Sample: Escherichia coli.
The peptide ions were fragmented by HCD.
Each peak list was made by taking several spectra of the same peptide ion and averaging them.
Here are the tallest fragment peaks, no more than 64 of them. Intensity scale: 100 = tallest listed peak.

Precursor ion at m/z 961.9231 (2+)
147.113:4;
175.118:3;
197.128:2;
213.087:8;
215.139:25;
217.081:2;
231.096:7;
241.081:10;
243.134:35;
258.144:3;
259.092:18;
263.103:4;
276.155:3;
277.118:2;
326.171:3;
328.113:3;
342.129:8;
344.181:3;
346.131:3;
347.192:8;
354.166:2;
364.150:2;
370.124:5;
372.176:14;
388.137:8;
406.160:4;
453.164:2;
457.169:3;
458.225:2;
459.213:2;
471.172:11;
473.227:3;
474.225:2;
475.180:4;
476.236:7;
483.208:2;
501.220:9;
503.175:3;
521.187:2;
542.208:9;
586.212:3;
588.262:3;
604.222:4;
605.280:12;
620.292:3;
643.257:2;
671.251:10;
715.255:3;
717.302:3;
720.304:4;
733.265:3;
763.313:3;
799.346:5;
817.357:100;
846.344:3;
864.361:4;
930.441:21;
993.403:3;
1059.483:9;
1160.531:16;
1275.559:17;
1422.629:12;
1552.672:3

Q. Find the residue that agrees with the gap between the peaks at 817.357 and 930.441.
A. The difference is 113.084, which corresponds to leucine or isoleucine (L/I), residue mass 113.084.

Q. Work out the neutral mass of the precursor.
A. With 1.00728 as the proton mass, (m/z − 1.00728) × 2 = 1921.832 Da.

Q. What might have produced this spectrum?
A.
  LEEEFDTEIPDEEAEK | 99%

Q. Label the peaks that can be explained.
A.
ion	m/z
y1	147.113
internal PD	213.087
a2	215.139
internal DT	217.081
internal TE	231.096
internal EE-18	241.081
b2	243.134
y2-18	258.144
internal EE	259.092
internal FD	263.103
y2	276.155
internal EF	277.118
internal IPD	326.171
internal PDE	342.129
a3	344.181
y3	347.192
b3-18	354.166
internal FDT	364.150
internal EEE-18	370.124
b3	372.176
internal EEE	388.137
internal EEF	406.160
y4-18	458.225
y4-17	459.213
internal PDEE	471.172
a4	473.227
a4 isotope	474.225
y4	476.236
b4-18	483.208
b4	501.220
internal EEFD	521.187
internal PDEEA	542.208
y5	605.280
internal PDEEAE	671.251
y6	720.304
b6	763.313
y7-18	799.346
y7	817.357
b7-18	846.344
b7	864.361
y8	930.441
b8	993.403
y9	1059.483
y10	1160.531
y11	1275.559
y12	1422.629

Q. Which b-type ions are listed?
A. b2, b3, b4, b6, b7 and b8.

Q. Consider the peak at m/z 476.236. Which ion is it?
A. Ion: y4. m/z: 476.236. Corresponds to the last 4 residues (EAEK), charge 1+.